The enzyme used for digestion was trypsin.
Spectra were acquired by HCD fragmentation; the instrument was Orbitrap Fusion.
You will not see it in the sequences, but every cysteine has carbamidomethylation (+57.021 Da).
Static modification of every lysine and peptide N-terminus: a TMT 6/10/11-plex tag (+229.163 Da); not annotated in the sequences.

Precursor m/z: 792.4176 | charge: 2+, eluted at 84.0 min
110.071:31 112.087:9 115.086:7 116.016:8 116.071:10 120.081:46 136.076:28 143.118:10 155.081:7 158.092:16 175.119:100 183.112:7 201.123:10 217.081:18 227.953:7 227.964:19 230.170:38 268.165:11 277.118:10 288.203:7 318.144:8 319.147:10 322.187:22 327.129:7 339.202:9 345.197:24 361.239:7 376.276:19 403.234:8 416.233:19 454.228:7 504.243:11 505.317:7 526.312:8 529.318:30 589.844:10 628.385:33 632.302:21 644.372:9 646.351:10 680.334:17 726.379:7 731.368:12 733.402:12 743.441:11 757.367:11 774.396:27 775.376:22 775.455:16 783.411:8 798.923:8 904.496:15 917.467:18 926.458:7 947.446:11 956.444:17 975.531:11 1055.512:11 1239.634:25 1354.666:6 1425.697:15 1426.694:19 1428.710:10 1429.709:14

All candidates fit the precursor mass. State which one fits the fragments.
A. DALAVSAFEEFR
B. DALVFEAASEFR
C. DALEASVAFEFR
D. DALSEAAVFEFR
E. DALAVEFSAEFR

Best fit: B

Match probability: 99%
What each peak is:
y1: 175.119
immonium F: 120.081
tag ion: 230.170
b4: 628.385
b3: 529.318
y11: 1239.634
b1: 345.197
y2: 322.187
b2: 416.233
int SE: 217.081
y6: 680.334
y8: 956.444
y1-NH3: 158.092
b5: 775.455
b6: 904.496
y9: 1055.512
b7: 975.531
int FE: 277.118
immonium R-NH3: 112.087
precursor-H2O++: 783.411